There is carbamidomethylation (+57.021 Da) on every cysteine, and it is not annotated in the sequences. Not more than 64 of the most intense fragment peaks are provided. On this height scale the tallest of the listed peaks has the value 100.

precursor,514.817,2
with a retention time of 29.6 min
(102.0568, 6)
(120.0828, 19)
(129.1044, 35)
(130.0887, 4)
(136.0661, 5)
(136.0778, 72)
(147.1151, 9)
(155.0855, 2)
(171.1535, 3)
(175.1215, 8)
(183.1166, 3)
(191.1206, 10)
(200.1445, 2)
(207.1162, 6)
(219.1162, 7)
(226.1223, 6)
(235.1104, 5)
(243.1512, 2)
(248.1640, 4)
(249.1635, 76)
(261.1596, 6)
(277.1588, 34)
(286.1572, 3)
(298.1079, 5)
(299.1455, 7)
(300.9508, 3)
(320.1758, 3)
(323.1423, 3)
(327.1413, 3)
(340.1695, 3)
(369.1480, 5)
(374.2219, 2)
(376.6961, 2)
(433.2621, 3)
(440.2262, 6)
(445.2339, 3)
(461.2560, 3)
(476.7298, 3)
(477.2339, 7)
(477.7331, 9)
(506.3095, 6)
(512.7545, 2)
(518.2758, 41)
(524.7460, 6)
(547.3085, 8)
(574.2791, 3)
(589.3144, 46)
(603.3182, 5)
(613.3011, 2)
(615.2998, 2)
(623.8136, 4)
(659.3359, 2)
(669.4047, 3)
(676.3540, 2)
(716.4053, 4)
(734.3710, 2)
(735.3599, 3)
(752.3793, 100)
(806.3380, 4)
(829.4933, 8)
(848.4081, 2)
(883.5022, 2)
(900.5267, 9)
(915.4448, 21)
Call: KALINEVNK
Confidence in the match: probable
Other possibilities: none
Cleavages seen: 7 of 8; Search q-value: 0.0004; Organism: Brochothrix thermosphacta; Neutral mass: 1027.619 Da; Stretches of unproven order: N5-E6
Fragment annotation:
| m/z | ion |
|---|---|
| 102.06 | imm(E) |
| 129.10 | y1-H2O |
| 130.09 | y1-NH3 |
| 147.12 | y1 |
| 183.12 | b2-NH3 |
| 200.14 | b2 |
| 243.15 | y2-H2O |
| 261.16 | y2 |
| 603.32 | y5 |
| 669.40 | b6 |
| 716.41 | y6 |
| 829.49 | y7 |
| 883.50 | y8-NH3 |
| 900.53 | y8 |
Apparently also in the isolation window: IYYAGSAQR/2 at m/z 514.77, with y1 175.12, b2 277.16, y3 374.22, b3 440.23, y4 461.26, y5 518.28, y6 589.31, y7 752.38, y8 915.44

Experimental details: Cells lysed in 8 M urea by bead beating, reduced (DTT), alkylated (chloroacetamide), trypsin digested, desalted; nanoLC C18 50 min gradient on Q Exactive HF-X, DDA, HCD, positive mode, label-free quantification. Sample details: material: bacterial cells; medium: meat simulation medium; time: exponential growth phase. Digestion: trypsin. Acquired on Q Exactive HF-X with HCD.